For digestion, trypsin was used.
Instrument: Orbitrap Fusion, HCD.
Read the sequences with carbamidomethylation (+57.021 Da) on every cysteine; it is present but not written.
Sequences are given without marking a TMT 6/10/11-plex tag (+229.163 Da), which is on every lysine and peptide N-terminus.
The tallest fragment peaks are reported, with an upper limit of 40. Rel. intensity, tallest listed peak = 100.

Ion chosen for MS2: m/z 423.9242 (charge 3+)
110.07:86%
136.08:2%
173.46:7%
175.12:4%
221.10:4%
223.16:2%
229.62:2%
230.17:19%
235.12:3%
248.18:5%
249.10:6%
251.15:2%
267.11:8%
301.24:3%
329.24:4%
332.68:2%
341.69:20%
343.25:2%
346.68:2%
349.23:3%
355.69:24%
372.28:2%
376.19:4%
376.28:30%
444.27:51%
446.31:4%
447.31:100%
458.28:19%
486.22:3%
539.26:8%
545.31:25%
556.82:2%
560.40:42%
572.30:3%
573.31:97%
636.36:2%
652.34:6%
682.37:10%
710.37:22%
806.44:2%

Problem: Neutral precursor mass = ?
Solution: Using (m/z − 1.00728) × 3, the mass is 1268.751 Da.

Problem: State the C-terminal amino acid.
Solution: Residue: lysine (K).

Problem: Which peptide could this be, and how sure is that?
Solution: {"VDEHLAK": "99%"}

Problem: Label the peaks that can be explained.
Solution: 376.28 is y1, 447.31 is y2, 560.40 is y3, 349.23 is y4++, 329.24 is b1, 444.27 is b2, 573.31 is b3, 710.37 is b4, 355.69 is b4++, 346.68 is b4-H2O++, 301.24 is a1, 545.31 is a3, 682.37 is a4, 223.16 is HL-CO internal, 249.10 is EH-H2O internal, 251.15 is HL internal, 267.11 is EH internal, 110.07 is immonium H, 230.17 is cleaved tag
Likely also present: LDPHNHVLYSNR [z=4] - 175.12 is y1, 376.19 is y3, 458.28 is b2, 539.26 is y4, 652.34 is y5, 806.44 is b5